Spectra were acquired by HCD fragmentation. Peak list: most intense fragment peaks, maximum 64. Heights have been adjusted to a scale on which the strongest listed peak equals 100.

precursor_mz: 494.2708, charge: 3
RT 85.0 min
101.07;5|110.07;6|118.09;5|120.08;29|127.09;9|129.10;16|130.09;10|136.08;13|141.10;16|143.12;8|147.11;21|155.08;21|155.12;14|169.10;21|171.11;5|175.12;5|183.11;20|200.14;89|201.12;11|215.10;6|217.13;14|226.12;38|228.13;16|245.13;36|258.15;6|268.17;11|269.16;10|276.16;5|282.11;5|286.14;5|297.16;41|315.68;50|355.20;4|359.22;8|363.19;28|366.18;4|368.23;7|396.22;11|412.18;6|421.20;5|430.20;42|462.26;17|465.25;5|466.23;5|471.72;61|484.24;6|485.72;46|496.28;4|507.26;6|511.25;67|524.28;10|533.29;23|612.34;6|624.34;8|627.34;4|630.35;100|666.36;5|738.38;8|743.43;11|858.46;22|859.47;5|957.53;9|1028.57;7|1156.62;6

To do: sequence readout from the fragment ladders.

The neutral mass calculated from the precursor m/z 494.2708 and charge 3+ is 1479.791 Da.

Start at 19.018 (water plus a proton) and follow the y series from the C-terminus:
y1 147.11: +128.09 = K
y2 276.16: +129.05 = E
y3 363.19: +87.03 = S
y4 462.26: +99.07 = V
y5 533.29: +71.03 = A
y6 630.35: +97.06 = P
y7 743.43: +113.08 = L/I
y8 858.46: +115.03 = D
y9 957.53: +99.07 = V
y10 1028.57: +71.04 = A
y 1156.62: +128.05 = a gap, perhaps Q, or A + G
Between the last y ion and the whole peptide (MH+): 324.18 = a gap that this step does not resolve

b series read N-terminus first; origin at a proton (1.007):
b2 228.13: +227.12 = a gap, perhaps A + R, or L/I + N, or Q + V
b 524.28: +296.15 = a gap that this step does not resolve
b 738.38: +214.10 = a gap, perhaps D + V

Across the two ladders, b 228.13 to the complement of y 1156.62: 97.06 = P

Putting the steps together: (227.12 Da)P(128.05 Da)AVDLPAVSEK. This is not a full sequence. L = Leu or Ile.

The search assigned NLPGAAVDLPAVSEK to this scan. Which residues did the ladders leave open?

227.12: NL, 227.127 by calculation
128.05: GA, 128.059 by calculation
Whole peptide: calculated 1479.793 Da, measured 1479.791.

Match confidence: 0.99
Peak annotations: 630.35 [y6], 200.14 [a2], 511.25 [internal-PGAAVD], 315.68 [y6(2+)], 297.16 [internal-PGAA], 226.12 [internal-PGA], 363.19 [y3], 533.29 [y5], 858.46 [y8], 155.08 [internal-PG], 169.10 [internal-PA], 147.11 [y1], 462.26 [y4], 228.13 [b2], 141.10 [internal-PA-CO], 129.10 [y1-H2O], 396.22 [internal-PGAAV], 268.17 [internal-LPG], 743.43 [y7], 524.28 [b6], 130.09 [y1-NH3], 127.09 [internal-PG-CO], 957.53 [y9], 143.12 [internal-AV-CO], 738.38 [b8], 1028.57 [y10], 215.10 [internal-VD], 1156.62 [y12], 507.26 [b6-NH3], 258.15 [y2-H2O], 484.24 [internal-PAVSE], 612.34 [y6-H2O], 276.16 [y2], 286.14 [internal-AVD], 171.11 [internal-AV], 355.20 [internal-PAVS], 627.34 [y13(2+)]